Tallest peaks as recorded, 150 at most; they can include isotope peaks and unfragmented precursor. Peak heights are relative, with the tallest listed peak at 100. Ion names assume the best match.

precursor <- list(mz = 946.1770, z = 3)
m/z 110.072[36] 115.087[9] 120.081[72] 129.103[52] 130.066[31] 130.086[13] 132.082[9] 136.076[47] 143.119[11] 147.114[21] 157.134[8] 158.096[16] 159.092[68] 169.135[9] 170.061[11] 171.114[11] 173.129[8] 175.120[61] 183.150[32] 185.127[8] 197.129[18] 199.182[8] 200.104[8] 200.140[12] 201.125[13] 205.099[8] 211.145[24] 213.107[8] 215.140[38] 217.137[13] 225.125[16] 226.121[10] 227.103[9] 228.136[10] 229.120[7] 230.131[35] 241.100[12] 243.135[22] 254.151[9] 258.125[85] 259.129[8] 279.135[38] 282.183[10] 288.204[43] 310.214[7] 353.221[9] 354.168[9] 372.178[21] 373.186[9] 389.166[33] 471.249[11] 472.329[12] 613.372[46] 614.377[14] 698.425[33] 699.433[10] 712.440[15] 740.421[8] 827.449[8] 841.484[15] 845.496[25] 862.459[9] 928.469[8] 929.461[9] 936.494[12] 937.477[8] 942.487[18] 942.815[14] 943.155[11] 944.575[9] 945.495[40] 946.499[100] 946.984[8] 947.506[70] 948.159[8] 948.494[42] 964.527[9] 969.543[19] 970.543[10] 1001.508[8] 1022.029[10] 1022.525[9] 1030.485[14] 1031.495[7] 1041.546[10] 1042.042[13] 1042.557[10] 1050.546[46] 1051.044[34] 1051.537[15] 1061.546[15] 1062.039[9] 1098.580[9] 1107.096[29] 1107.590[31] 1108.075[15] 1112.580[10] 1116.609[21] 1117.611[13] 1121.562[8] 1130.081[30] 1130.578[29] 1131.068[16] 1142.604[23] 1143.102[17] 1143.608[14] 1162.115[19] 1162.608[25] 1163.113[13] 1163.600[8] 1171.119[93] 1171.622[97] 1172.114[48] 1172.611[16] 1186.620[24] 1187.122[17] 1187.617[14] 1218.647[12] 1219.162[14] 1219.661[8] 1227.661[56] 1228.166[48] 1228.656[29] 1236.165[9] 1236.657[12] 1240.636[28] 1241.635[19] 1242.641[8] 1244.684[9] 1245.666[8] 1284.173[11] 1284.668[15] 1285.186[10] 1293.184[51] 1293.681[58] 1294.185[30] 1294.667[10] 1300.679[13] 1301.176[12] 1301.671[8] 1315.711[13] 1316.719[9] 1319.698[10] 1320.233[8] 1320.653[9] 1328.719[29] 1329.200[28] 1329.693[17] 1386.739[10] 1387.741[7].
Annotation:
y1	175.12
y2	288.20
y5	613.37
y6	712.44
y7	841.48
y8	969.54
y9	1116.61
y10	1244.68
y11	1315.71
y12	1386.74
b2	205.10
b7	740.42
b8	827.45
b11	1112.58
b12	1240.64
y1-NH3	158.10
y10-NH3	1227.66
b13-H2O	1319.70
b13-NH3	1320.65
PLA internal	282.18
VPL internal	310.21
PLAA internal	353.22
imm H	110.07
imm F	120.08
y5+i	614.38
y8+i	970.54
y9+i	1117.61
y10-NH3+i	1228.66
b12+i	1241.64
b12+2i	1242.64
y11+i	1316.72
y12+i	1387.74
Best hit: GFVSVHLSIGDQPLAAQFQEVPLDLR
Chance of being right: 90%
Alternatives: none
Calculated monoisotopic mass: 2835.4919 Da; Error: +6.1 ppm; Bonds covered: 15 of 25; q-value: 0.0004; Neutral mass: 2835.509 Da

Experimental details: Digested with trypsin. Dissociation method: HCD.